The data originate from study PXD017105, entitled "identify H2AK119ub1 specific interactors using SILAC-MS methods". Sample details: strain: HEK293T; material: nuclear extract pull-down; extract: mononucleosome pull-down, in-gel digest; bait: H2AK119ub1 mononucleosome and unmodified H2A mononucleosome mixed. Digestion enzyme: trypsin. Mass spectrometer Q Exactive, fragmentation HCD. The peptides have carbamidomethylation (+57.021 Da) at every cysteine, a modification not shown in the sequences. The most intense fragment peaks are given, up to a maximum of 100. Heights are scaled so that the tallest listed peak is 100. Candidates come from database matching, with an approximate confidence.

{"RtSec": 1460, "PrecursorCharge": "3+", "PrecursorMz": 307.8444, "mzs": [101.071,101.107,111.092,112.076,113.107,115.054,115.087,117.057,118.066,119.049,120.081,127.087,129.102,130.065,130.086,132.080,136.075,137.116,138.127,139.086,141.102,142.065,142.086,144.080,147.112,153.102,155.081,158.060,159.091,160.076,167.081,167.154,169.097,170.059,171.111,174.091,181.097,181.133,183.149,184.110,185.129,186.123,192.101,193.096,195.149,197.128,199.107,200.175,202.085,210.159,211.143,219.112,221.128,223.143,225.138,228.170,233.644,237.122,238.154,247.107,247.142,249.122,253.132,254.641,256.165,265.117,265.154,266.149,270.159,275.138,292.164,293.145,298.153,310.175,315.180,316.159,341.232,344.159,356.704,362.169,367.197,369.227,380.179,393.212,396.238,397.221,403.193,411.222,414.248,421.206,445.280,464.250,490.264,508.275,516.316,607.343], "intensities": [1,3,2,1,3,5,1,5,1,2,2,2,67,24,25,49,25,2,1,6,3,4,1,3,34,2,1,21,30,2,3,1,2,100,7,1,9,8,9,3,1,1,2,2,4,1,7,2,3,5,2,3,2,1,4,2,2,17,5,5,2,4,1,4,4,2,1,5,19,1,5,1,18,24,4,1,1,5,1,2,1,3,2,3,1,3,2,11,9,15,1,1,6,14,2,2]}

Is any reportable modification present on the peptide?
None to report.

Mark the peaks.
147.11: y1 | 310.18: y2 | 411.22: y3 | 508.28: y4 | 254.64: y4++ | 607.34: y5 | 315.18: b2 | 414.25: b3 | 129.10: y1-H2O | 130.09: y1-NH3 | 292.16: y2-H2O | 293.15: y2-NH3 | 393.21: y3-H2O | 490.26: y4-H2O | 298.15: b2-NH3 | 396.24: b3-H2O | 397.22: b3-NH3 | 344.16: internal-PTY-H2O | 362.17: internal-PTY | 101.11: imm. K | 136.08: imm. Y | 159.09: imm. W

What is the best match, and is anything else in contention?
{"WKVPTYK": "99%"}